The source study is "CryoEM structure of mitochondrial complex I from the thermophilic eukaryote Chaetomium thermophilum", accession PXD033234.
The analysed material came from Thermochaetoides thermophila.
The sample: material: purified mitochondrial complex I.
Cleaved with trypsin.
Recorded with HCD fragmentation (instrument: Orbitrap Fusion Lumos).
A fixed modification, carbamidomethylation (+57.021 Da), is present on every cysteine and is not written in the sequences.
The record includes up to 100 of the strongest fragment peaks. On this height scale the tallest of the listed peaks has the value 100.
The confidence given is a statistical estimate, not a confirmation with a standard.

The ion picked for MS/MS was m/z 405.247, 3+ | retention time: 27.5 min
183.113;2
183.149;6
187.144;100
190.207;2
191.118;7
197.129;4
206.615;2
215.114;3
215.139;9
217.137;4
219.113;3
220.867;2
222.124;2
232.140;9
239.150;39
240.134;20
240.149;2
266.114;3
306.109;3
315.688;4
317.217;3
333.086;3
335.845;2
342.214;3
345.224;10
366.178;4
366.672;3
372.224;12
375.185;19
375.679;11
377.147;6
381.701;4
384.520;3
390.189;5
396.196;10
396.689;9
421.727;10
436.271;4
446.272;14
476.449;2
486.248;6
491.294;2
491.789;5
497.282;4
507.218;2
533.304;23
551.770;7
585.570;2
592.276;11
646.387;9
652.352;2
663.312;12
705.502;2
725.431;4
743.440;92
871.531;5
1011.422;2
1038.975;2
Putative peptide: TIQKPLSTIGR
Estimated confidence: 99%
Molecular formula: C53H96N16O16 | Intensity explained: 54% | Bond coverage: 8 of 10 | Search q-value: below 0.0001 | Species: Chaetomium thermophilum | Precursor neutral mass: 1212.719 Da | Order not shown by the fragments: T1-I2, G10-R11
Fragment ions: a2 at 187.144, y7 at 743.440, y5 at 533.304, y4 at 446.272, y7++ at 372.224, y3 at 345.224, y2 at 232.140, b2 at 215.139, y6 at 646.387, y8 at 871.531, y9-NH3++ at 491.789, b2-H2O at 197.129, y8++ at 436.271, y7-H2O at 725.431, y2-NH3 at 215.114, y9-H2O++ at 491.294